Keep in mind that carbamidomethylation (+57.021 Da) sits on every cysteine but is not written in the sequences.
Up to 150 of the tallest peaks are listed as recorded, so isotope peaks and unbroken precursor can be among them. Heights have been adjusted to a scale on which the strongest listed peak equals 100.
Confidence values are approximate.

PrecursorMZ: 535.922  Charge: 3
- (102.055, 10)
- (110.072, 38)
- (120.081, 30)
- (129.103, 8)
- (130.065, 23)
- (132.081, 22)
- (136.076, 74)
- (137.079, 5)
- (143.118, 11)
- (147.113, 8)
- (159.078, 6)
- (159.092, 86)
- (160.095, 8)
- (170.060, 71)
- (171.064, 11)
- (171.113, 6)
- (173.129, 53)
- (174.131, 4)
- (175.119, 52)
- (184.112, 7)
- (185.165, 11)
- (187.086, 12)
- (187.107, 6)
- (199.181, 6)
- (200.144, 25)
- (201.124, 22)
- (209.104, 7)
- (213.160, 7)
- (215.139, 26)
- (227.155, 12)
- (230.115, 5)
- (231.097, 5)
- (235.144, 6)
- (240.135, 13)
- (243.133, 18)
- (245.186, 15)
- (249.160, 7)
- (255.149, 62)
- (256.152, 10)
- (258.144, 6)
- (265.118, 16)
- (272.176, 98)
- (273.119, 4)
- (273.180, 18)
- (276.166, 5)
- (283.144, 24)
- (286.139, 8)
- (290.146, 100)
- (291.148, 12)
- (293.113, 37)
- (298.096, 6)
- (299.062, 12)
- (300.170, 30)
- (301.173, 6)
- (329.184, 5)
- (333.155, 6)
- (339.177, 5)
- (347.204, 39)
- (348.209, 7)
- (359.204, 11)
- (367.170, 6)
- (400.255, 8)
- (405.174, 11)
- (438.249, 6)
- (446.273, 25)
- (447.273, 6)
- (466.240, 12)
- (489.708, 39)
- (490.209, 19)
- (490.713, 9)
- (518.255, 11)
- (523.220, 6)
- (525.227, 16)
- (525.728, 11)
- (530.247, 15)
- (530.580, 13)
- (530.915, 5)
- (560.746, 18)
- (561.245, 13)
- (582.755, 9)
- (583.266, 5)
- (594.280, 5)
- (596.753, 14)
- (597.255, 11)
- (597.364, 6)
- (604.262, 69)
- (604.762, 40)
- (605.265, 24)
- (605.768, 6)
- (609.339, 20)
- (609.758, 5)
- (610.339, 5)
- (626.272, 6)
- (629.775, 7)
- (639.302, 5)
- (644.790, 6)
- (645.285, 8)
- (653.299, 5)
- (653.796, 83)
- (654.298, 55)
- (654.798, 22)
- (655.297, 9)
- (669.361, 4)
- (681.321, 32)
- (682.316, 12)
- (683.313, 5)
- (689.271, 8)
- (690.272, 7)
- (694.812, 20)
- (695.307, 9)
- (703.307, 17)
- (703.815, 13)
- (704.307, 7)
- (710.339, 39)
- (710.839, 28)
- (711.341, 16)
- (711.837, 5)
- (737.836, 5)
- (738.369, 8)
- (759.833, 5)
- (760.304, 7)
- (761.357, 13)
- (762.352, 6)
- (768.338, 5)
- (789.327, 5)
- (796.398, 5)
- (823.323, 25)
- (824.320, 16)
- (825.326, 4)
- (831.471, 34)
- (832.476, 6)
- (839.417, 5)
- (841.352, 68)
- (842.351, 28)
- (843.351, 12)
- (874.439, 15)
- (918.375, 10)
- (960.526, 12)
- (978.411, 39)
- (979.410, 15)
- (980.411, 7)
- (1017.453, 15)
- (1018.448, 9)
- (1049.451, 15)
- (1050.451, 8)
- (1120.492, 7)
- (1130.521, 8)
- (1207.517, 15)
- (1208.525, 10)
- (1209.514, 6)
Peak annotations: y1 at 175.119 | y2 at 290.146 | y3 at 405.174 | y4 at 518.255 | y5 at 681.321 | y6 at 841.352 | y7 at 978.411 | y7(2+) at 489.708 | y8 at 1049.451 | y8(2+) at 525.227 | y9 at 1120.492 | y9(2+) at 560.746 | y10 at 1207.517 | y10(2+) at 604.262 | y11(2+) at 653.796 | y12(2+) at 710.339 | b2 at 300.170 | y2-NH3 at 273.119 | y11-H2O(2+) at 644.790 | y11-NH3(2+) at 645.285 | a2 at 272.176 | parent-NH3(3+) at 530.247 | int SA at 159.078 | int LV-CO at 185.165 | int VS at 187.107 | int AH at 209.104 | int LV at 213.160 | int SAA at 230.115 | int VSA-H2O at 240.135 | int VSA at 258.144 | int HC at 298.096 | int VSAA at 329.184 | imm H at 110.072 | imm Y at 136.076 | imm W at 159.092 | imm Y isotope at 137.079 | imm W isotope at 160.095 | a2 isotope at 273.180 | y2 isotope at 291.148 | b2 isotope at 301.173 | y7(2+) isotope at 490.209 | y7(2+) 2nd isotope at 490.713 | y8(2+) isotope at 525.728 | parent-NH3(3+) isotope at 530.580 | parent-NH3(3+) 2nd isotope at 530.915 | y9(2+) isotope at 561.245 | y10(2+) isotope at 604.762 | y10(2+) 2nd isotope at 605.265 | y10(2+) 3rd isotope at 605.768 | y11(2+) isotope at 654.298 | y11(2+) 2nd isotope at 654.798 | y11(2+) 3rd isotope at 655.297 | y12(2+) isotope at 710.839 | y12(2+) 2nd isotope at 711.341 | y12(2+) 3rd isotope at 711.837 | y6 isotope at 842.351 | y6 2nd isotope at 843.351 | y7 isotope at 979.410 | y7 2nd isotope at 980.411 | y8 isotope at 1050.451 | y10 isotope at 1208.525
Interpretation: WLVSAAHCYIDDR
Confidence: 99%
Also possible: none
Modified residues: only the fixed ones
Chemical formula: C71H104N20O21S
Calculated mass: 1604.7406 Da
Intensity explained: 56%
Bonds covered: 12 of 12
Species: Homo sapiens

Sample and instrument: This one is from Homo sapiens. Conditions of this sample: material: prostate tissue, FFPE radical prostatectomy; extract: whole cell protein extract, FASP digest; method: super-SILAC spike-in, SAX fractionation, Q Exactive. Fragmentation was carried out by HCD.